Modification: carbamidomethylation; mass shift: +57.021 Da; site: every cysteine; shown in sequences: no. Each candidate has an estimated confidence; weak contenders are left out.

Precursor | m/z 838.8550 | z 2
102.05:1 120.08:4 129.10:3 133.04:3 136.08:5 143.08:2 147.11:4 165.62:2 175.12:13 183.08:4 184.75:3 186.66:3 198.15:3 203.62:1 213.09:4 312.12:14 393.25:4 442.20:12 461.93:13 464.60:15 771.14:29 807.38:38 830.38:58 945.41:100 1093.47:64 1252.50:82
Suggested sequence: [-17.0265]-QAELCFDNQSYYR (very high)
Formula: C73H101N19O25S; Error: +1.1 ppm; Share of listed intensity explained: 59%; Cleavages seen: 6 of 12; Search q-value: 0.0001; Species: Chlamydomonas reinhardtii; Observed mass: 1675.695 Da
Assignments: y7 945.41, y9 1252.50, y6 830.38, b3 312.12, y1 175.12, imm(Y) 136.08, b2 183.08, imm(F) 120.08, imm(C(cam)) 133.04, imm(E) 102.05

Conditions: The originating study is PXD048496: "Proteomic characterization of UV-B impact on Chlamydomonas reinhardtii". Taxon: Chlamydomonas reinhardtii. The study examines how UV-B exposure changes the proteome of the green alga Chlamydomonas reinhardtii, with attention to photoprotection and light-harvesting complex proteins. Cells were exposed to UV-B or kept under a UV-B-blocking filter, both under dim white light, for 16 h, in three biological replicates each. Conditions of this sample: material: cells, membrane-enriched pellet; treatment: control (UV-B blocked); time: 16 h; medium: High Salt Medium. The protease used was trypsin. Instrument for these spectra: Q Exactive HF.